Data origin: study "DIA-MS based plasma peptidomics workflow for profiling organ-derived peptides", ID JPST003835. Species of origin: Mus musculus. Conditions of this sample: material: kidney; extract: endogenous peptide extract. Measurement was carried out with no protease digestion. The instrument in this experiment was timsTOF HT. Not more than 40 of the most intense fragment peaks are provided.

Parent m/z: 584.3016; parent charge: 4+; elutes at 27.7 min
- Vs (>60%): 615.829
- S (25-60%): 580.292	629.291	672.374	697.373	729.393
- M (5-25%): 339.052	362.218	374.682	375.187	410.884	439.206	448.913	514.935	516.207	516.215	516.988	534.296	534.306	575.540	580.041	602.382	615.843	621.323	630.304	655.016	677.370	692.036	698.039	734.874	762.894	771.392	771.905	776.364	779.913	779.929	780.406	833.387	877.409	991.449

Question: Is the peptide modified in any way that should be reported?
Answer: No reportable modification.

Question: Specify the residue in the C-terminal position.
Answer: The residue is lysine (K).

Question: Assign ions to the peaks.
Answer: 602.382 -> y4 | 534.296 -> y8++ | 615.829 -> y9++ | 410.884 -> y9+++ | 672.374 -> y10++ | 729.393 -> y11++ | 779.913 -> y12++ | 697.373 -> y16+++ | 516.207 -> b4 | 629.291 -> b5 | 776.364 -> b6 | 877.409 -> b7 | 439.206 -> b7++ | 991.449 -> b8 | 771.392 -> y12-NH3++ | 580.041 -> prec-NH3++++

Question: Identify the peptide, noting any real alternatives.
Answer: DEDRIFTNLYGRHDWRLK
Certainty: near certain

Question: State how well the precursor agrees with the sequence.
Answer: The m/z calculates to 584.2989, so the error is +4.6 ppm.

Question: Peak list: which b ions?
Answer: b4, b5, b6, b7 and b8.

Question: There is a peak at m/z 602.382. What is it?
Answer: The signal at m/z 602.382 is annotated y4: the last 4 residues (WRLK), charge 1+.